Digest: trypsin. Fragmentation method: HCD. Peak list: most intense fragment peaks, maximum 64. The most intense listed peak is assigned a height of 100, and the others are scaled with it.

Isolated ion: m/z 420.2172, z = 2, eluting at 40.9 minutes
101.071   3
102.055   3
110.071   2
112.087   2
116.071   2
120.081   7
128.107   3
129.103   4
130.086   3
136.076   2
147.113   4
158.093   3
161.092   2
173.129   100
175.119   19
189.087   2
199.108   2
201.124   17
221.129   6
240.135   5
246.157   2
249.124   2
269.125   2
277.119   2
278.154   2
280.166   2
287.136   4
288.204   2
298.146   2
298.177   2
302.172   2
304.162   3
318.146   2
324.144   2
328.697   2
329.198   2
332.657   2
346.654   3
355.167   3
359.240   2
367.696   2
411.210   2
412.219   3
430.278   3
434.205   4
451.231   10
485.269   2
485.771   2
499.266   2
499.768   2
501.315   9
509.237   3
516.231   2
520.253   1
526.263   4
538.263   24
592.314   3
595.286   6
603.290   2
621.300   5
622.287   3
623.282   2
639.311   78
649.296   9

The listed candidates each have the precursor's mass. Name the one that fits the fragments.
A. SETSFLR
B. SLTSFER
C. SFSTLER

Choose B, SLTSFER.

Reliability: 98%
Peak annotations: 102.055 imm E; 112.087 imm R-NH3; 120.081 imm F; 158.093 y1-NH3; 161.092 internal-TS-CO; 173.129 a2; 175.119 y1; 189.087 internal-TS; 201.124 b2; 249.124 internal-FE-CO; 277.119 internal-FE; 287.136 y2-NH3; 302.172 b3; 304.162 y2; 367.696 y6-H2O++; 411.210 precursor-H2O++; 434.205 y3-NH3; 451.231 y3; 520.253 y4-H2O; 538.263 y4; 621.300 y5-H2O; 622.287 y5-NH3; 639.311 y5